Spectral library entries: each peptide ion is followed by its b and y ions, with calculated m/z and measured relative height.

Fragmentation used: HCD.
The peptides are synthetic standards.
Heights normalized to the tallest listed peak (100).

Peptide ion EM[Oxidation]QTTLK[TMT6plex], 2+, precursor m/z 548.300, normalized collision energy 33
277.09 (23.0) b(2)
376.28 (100.0) y(1)
405.14 (8.0) b(3)
410.26 (3.0) y(5)²⁺
489.36 (72.0) y(2)
506.19 (3.0) b(4)
590.41 (79.0) y(3)
691.46 (51.0) y(4)
819.51 (37.0) y(5)

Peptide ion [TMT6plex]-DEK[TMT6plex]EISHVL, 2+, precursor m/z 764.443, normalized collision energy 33
231.17 (1.0) y(2)
345.20 (5.0) b(1)
368.23 (6.0) y(3)
455.26 (3.0) y(4)
474.24 (2.0) b(2)
480.77 (6.0) b(4)²⁺
537.32 (7.0) b(5)²⁺
568.35 (1.0) y(5)
580.83 (15.0) b(6)²⁺
592.35 (2.0) y(8)²⁺
649.36 (100.0) b(7)²⁺
698.90 (63.0) b(8)²⁺
960.54 (4.0) b(4)
1054.65 (1.0) y(7)
1073.62 (4.0) b(5)
1160.66 (7.0) b(6)
1183.69 (2.0) y(8)

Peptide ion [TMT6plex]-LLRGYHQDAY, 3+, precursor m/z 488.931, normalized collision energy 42
182.08 (93.0) y(1)
306.72 (26.0) b(3)²⁺
335.23 (45.0) b(4)²⁺
343.25 (51.0) b(1)
416.77 (78.0) b(5)²⁺
456.34 (32.0) b(2)
485.30 (100.0) b(6)²⁺
549.32 (19.0) b(7)²⁺
606.84 (27.0) b(8)²⁺
669.46 (9.0) b(4)
832.52 (43.0) b(5)
969.58 (14.0) b(6)

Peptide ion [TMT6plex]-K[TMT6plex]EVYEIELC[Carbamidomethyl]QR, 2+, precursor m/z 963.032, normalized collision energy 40
175.12 (54.0) y(1)
303.18 (15.0) y(2)
463.21 (12.0) y(3)
554.33 (100.0) b(5)²⁺
576.29 (60.0) y(4)
587.43 (43.0) b(1)
610.87 (36.0) b(6)²⁺
675.39 (77.0) b(7)²⁺
705.33 (11.0) y(5)
716.47 (46.0) b(2)
731.93 (14.0) b(8)²⁺
815.54 (22.0) b(3)
818.42 (45.0) y(6)
875.98 (4.0) b(10)²⁺
947.46 (10.0) y(7)
978.60 (25.0) b(4)
1107.65 (58.0) b(5)
1110.52 (22.0) y(8)
1209.59 (25.0) y(9)
1220.73 (22.0) b(6)
1338.64 (21.0) y(10)
1349.77 (29.0) b(7)
1462.86 (7.0) b(8)
1750.94 (13.0) b(10)

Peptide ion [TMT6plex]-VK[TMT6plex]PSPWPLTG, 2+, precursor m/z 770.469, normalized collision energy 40
177.09 (16.0) y(2)
290.17 (6.0) y(3)
329.24 (24.0) b(1)
387.22 (20.0) y(4)
484.32 (14.0) b(5)²⁺
573.30 (2.0) y(5)
577.36 (100.0) b(6)²⁺
625.89 (13.0) b(7)²⁺
670.36 (1.0) y(6)
682.43 (9.0) b(8)²⁺
686.50 (62.0) b(2)
732.95 (2.0) b(9)²⁺
783.55 (4.0) b(3)
870.58 (19.0) b(4)
1153.71 (15.0) b(6)
1211.70 (1.0) y(9)

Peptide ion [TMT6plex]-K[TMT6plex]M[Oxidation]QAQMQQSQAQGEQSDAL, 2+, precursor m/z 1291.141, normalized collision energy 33
405.20 (9.0) y(4)
533.26 (19.0) y(5)
587.43 (35.0) b(1)
719.32 (12.0) y(7)
734.46 (13.0) b(2)
768.41 (22.0) b(9)²⁺
832.44 (53.0) b(10)²⁺
847.38 (27.0) y(8)
862.52 (10.0) b(3)
867.96 (83.0) b(11)²⁺
918.42 (27.0) y(9)
931.98 (86.0) b(12)²⁺
933.56 (24.0) b(4)
960.50 (31.0) b(13)²⁺
1025.02 (83.0) b(14)²⁺
1061.62 (32.0) b(5)
1089.05 (47.0) b(15)²⁺
1132.56 (15.0) b(16)²⁺
1133.51 (9.0) y(11)
1190.08 (100.0) b(17)²⁺
1192.66 (23.0) b(6)
1225.59 (41.0) b(18)²⁺
1320.72 (34.0) b(7)
1535.81 (13.0) b(9)
1663.87 (11.0) b(10)
1734.90 (11.0) b(11)